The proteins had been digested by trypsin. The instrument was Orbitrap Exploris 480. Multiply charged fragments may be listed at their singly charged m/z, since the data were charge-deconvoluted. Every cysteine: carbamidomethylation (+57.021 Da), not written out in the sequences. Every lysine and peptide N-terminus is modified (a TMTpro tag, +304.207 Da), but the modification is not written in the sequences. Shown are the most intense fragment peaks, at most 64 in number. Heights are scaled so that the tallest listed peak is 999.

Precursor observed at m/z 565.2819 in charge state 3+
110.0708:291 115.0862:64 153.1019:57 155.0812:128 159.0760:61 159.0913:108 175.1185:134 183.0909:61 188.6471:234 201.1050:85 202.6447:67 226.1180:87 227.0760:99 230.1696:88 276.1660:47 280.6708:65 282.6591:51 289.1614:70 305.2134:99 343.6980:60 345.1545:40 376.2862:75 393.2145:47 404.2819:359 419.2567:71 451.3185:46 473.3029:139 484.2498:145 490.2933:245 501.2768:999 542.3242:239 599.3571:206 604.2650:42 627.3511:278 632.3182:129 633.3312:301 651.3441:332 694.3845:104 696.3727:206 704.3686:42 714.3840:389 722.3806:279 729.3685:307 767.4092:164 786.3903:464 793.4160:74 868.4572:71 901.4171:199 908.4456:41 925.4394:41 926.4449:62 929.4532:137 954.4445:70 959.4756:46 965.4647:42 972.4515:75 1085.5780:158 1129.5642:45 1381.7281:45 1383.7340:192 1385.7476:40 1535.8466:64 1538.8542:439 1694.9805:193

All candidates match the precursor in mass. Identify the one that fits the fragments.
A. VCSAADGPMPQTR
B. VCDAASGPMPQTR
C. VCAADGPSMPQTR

A. Looking at matched b and y ions, we get 14 for A, 9 for B and 5 for C.

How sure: 99%
Fragment assignments: {"175.1185": "y1", "276.1660": "y2", "501.2768": "y4", "632.3182": "y5", "729.3685": "y6", "786.3903": "y7", "901.4171": "y8", "972.4515": "y9", "404.2819": "b1", "651.3441": "b3", "722.3806": "b4", "793.4160": "b5", "908.4456": "b6", "965.4647": "b7", "484.2498": "y4-NH3", "954.4445": "y9-H2O", "633.3312": "b3-H2O", "704.3686": "b4-H2O", "376.2862": "a1", "694.3845": "a4", "155.0812": "int(GP)", "159.0760": "int(SA)", "226.1180": "int(PQ)", "305.2134": "whole tag"}